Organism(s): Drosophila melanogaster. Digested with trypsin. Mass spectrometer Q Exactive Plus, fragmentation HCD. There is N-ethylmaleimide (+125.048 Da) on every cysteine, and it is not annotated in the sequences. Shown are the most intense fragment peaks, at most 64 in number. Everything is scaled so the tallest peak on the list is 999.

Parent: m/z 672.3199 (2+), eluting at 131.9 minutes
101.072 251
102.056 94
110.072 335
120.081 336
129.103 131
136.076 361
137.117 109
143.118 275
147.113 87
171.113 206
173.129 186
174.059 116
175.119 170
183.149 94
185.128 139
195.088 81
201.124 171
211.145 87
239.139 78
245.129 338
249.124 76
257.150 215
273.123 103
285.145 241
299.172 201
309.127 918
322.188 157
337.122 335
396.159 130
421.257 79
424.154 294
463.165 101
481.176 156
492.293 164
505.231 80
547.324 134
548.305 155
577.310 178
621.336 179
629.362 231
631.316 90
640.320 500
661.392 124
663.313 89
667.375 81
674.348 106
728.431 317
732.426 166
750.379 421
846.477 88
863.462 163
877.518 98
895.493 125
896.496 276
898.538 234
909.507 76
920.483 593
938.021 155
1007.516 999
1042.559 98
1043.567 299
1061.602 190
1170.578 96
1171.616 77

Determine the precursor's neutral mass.
In daltons, 1342.625, from (m/z − 1.00728) × 2.

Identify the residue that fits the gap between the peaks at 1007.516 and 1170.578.
The spacing of 163.062 matches tyrosine (Y), whose residue mass is 163.063.

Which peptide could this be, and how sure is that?
1. (+42.01)-MYSGLEEAVFR [fairly high]

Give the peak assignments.
102.056 [imm E] | 120.081 [imm F] | 136.076 [imm Y] | 143.118 [internal GL-CO] | 171.113 [internal GL] | 174.059 [b1] | 175.119 [y1] | 309.127 [a2] | 322.188 [y2] | 337.122 [b2] | 396.159 [a3] | 421.257 [y3] | 424.154 [b3] | 463.165 [b4-H2O] | 481.176 [b4] | 492.293 [y4] | 621.336 [y5] | 663.313 [precursor-H2O 2+] | 750.379 [y6] | 863.462 [y7] | 920.483 [y8] | 1007.516 [y9] | 1170.578 [y10]

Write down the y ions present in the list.
y1, y2, y3, y4, y5, y6, y7, y8, y9 and y10.

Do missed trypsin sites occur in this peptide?
Missed cleavages: none.

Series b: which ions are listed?
b1, b2, b3 and b4.